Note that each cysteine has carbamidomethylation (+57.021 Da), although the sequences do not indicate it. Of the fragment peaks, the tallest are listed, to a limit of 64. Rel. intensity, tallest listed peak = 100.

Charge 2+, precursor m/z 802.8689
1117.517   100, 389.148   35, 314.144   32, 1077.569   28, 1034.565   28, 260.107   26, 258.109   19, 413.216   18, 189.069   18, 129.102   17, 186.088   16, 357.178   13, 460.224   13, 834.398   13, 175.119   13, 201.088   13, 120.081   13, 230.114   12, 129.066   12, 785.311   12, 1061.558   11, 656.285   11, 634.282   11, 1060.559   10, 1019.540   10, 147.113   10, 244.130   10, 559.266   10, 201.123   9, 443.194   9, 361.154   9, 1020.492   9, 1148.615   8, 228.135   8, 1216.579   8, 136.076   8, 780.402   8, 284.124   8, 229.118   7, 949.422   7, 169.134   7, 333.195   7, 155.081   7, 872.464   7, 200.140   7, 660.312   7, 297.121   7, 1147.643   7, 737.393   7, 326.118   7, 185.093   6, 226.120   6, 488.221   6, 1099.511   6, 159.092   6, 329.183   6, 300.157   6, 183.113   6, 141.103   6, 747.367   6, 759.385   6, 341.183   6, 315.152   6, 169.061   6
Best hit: MGAEVPADSLGDEWK
Confidence in the match: 0.99
Lower-ranked matches: none
Modifications: none | Formula: C69H105N17O25S | Precursor error: +2.8 ppm | Intensity explained: 45% | Cleavages seen: 10 of 14 | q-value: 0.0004 | Observed mass: 1603.723 Da | Order taken from the database: M1-G2, P6-A7, G11-E13
Labelled peaks:
* 147.113 = y(1)
* 333.195 = y(2)
* 634.282 = y(5)
* 747.367 = y(6)
* 834.398 = y(7)
* 949.422 = y(8)
* 1117.517 = y(10)
* 559.266 = y(10)++
* 1216.579 = y(11)
* 189.069 = b(2)
* 260.107 = b(3)
* 389.148 = b(4)
* 488.221 = b(5)
* 129.102 = y(1)-H2O
* 1099.511 = y(10)-H2O
* 361.154 = a(4)
* 460.224 = a(5)
* 258.109 = internal-GAE
* 284.124 = internal-PAD
* 300.157 = internal-AEV
* 357.178 = internal-GAEV
* 159.092 = immonium W

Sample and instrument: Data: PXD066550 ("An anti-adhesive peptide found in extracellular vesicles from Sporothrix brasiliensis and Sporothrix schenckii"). The sample was taken from Sporothrix sp. The protease here was trypsin. Which instrument and fragmentation? Orbitrap Exploris 480 and HCD.